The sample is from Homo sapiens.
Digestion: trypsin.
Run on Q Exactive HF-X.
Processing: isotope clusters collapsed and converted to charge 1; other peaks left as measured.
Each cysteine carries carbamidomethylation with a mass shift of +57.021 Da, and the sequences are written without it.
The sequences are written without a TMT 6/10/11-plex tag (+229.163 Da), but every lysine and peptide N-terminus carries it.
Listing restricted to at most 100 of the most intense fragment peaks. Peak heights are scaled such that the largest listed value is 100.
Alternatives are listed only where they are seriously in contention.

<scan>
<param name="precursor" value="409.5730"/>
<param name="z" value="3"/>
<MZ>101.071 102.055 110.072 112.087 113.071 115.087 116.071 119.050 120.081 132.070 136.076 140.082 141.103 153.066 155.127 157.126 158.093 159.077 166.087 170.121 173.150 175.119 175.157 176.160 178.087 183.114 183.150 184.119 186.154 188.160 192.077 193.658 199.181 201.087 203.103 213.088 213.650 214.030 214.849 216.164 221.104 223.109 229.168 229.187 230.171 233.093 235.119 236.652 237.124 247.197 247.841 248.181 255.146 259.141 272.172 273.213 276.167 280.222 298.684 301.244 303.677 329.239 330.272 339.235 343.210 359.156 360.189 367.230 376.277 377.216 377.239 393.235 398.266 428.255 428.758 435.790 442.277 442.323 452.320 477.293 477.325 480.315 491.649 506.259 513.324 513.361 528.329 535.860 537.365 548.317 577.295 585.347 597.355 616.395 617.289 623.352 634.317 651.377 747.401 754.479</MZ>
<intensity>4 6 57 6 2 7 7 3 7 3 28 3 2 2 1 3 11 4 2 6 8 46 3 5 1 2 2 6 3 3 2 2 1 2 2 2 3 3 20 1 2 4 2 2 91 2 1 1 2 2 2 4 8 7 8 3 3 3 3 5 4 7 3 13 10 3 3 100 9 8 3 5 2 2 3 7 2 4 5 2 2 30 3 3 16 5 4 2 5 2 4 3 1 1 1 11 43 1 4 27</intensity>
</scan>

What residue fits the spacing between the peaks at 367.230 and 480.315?
Observed difference: 113.085. Matching residue: leucine or isoleucine (L/I). Residue mass: 113.084.

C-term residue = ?
Arginine (R)

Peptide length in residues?
Length: 9 residues.

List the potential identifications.
HIIGAETTR (0.99)

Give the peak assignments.
ion	m/z
E immonium	102.06
H immonium	110.07
R-NH3 immonium	112.09
y1-NH3	158.09
y1	175.12
b1(2+)	184.12
int. AE	201.09
int. TT	203.10
intact tag	230.17
y2-NH3	259.14
y2	276.17
a1	339.24
int. GAET	359.16
y3-NH3	360.19
b1	367.23
y3	377.22
a2	452.32
b2	480.32
y4	506.26
y5	577.30
y6-NH3	617.29
y6	634.32
y7	747.40

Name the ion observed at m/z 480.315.
m/z 480.315 is identified as b2, representing the first 2 residues (HI), charge 1+.